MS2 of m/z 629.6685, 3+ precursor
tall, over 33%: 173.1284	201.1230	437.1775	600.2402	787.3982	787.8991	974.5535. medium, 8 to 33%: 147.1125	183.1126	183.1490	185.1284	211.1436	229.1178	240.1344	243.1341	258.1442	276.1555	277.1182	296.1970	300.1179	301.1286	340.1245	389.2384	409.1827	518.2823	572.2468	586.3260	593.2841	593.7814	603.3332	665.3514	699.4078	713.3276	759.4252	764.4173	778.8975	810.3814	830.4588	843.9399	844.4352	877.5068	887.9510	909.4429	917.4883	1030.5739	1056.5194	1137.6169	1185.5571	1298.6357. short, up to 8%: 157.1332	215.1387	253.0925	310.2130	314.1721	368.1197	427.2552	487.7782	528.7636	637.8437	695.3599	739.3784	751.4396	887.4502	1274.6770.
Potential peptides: {"LSLPSDHYPLVFEIEK": "99%"}
Modifications: none; Explained intensity: 71%; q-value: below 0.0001; From protein: Endonuclease/exonuclease/phosphatase domain-containing protein (B9G79_06500, A0A1Z3N753); Organism: Bdellovibrio bacteriovorus; Precursor neutral mass: 1885.984 Da; Stretches of unproven order: P4-S5
Peak labels:
  974.5535 y8
  787.8991 y13++ iso1
  787.3982 y13++
  600.2402 internal PSDHY
  201.1230 b2
  173.1284 a2
  437.1775 internal PSDH
  665.3514 y5
  258.1442 y2-H2O
  147.1125 y1
  1137.6169 y9
  276.1555 y2
  764.4173 y6
  389.2384 y3
  296.1970 b3-H2O
  183.1126 b2-H2O
  586.3260 internal PLVFE
  844.4352 y14++ iso1
  301.1286 internal HY
  518.2823 y4
  277.1182 internal FE
  243.1341 internal EI
  300.1179 internal PSD
  211.1436 internal LP
  843.9399 y14++
  183.1490 internal LP-CO
  340.1245 internal SDH
  877.5068 y7
  699.4078 internal PLVFEI
  637.8437 y10++
  695.3599 y11++
  253.0925 internal DH
  1274.6770 y10
  310.2130 internal PLV
  215.1387 internal EI-CO
  887.4502 y15++
  487.7782 y8++

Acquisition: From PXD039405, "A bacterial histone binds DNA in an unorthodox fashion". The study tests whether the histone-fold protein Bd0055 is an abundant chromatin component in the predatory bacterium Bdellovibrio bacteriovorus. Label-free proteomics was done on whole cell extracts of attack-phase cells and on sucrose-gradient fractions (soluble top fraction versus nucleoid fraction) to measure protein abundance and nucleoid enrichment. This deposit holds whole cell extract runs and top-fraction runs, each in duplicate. Sample details: organism: Bdellovibrio bacteriovorus; material: cells; extract: whole cell extract; method: Q Exactive, HCD, 120 min gradient. Peptides were generated by digestion with trypsin. Peptides were fragmented with HCD.